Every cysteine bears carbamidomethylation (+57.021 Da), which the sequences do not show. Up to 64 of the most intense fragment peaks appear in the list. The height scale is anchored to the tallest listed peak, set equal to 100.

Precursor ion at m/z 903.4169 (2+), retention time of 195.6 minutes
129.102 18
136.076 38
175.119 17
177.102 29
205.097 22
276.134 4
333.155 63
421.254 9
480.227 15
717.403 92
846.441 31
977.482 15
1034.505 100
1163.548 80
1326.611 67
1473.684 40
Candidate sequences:
  GFQFYEGMEPAQFVR	99%
PTMs: none
Elemental formula: C84H116N20O23S
Monoisotopic mass: 1804.8243 Da
Precursor mass error: -2.8 ppm
Matched intensity: 97%
Cleavages seen: 10 of 14
Protein's organism: Pseudomonas putida
Peak identities: {"136.076": "Imm-Y", "175.119": "y1", "177.102": "a2", "205.097": "b2", "276.134": "int. FQ", "333.155": "b3", "421.254": "y3", "480.227": "b4", "717.403": "y6", "846.441": "y7", "977.482": "y8", "1034.505": "y9", "1163.548": "y10", "1326.611": "y11", "1473.684": "y12"}

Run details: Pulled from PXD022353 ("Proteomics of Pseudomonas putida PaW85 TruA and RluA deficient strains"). The material is from Pseudomonas putida KT2440. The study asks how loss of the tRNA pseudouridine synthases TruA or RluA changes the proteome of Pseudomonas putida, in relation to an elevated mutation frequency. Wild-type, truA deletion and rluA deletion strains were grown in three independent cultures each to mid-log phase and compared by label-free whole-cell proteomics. Conditions of this sample: strain: PaW85 (KT2440 isogenic); material: whole cells; genotype: rluA deletion; medium: M9 glucose + casamino acids; time: mid-log phase. Cleaved with trypsin. MS used: LTQ Orbitrap XL.